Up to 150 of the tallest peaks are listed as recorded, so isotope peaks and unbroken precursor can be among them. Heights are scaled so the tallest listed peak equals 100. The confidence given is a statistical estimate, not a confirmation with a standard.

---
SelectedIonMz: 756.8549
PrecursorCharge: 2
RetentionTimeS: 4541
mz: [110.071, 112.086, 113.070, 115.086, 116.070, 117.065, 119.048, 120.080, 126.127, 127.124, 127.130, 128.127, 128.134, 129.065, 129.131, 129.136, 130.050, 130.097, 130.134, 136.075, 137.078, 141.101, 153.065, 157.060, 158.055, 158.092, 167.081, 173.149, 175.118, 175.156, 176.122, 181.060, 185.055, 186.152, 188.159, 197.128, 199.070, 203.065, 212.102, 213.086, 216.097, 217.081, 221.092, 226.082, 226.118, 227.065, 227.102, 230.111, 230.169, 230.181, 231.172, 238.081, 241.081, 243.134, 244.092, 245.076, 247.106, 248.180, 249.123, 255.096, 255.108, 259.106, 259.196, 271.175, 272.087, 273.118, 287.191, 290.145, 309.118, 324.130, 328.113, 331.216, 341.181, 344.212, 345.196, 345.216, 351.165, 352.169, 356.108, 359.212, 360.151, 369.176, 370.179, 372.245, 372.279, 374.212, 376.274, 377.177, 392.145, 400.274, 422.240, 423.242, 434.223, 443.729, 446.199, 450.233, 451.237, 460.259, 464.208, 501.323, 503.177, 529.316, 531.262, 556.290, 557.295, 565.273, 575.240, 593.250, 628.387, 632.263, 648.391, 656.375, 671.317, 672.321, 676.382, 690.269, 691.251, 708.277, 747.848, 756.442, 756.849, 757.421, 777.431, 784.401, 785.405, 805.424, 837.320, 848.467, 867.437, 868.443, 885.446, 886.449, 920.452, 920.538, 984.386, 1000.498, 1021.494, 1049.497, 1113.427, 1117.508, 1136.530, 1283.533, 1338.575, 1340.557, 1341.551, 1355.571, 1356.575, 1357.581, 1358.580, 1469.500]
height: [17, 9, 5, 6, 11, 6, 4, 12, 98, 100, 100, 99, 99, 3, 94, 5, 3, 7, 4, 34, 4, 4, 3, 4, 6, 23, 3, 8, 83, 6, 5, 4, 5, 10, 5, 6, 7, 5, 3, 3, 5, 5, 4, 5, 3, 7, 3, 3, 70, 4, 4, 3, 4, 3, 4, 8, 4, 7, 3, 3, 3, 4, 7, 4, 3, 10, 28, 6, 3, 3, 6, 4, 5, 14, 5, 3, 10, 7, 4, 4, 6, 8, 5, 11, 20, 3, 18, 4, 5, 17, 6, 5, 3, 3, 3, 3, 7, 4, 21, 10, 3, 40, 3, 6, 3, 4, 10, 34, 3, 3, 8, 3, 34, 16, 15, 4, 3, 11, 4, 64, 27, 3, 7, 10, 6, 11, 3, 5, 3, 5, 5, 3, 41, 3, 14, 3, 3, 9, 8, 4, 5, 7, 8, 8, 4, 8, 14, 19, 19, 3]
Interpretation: [TMT6plex]-GIEFEDESSDR
Reliability: 0.99
Monoisotopic mass: 1511.6943 Da
Intensity explained: 66%
Backbone bonds with an ion: 10 of 10
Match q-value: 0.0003
Order taken from the database: none
Peak assignments:
immonium R-NH3	112.09
immonium F	120.08
reporter	126.13
reporter	127.12
reporter	127.13
reporter	128.13
reporter	128.13
reporter	129.13
reporter	129.14
reporter	130.13
y1-NH3	158.09
y1	175.12
y1 13C	176.12
int SD-H2O	185.06
int ES-H2O	199.07
int SD	203.07
int ES	217.08
int ED-H2O	227.07
cleaved tag	230.17
cleaved tag 13C	231.17
int IE	243.13
int ED	245.08
a1	259.20
y2-NH3	273.12
b1	287.19
y2	290.15
y3-NH3	360.15
a2	372.28
y3	377.18
int FED	392.15
b2	400.27
y4-H2O	446.20
y4	464.21
a3	501.32
b3	529.32
y5-H2O	575.24
y5	593.25
a4	648.39
b4	676.38
y6-H2O	690.27
y6-NH3	691.25
y6	708.28
parent-H2O++	747.85
parent++	756.85
a5	777.43
b5	805.42
y7	837.32
b6	920.45
y8	984.39
a7	1021.49
b7	1049.50
y9	1113.43
b8	1136.53
b10	1338.58

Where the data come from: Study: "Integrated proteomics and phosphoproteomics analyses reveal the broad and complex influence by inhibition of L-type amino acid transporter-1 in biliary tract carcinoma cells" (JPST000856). The sample was obtained from Homo sapiens. Conditions of this sample: strain: HuCCT1; material: biliary tract cancer cells; extract: whole proteome. Peptides were generated by digestion with trypsin. These spectra were measured on Q Exactive.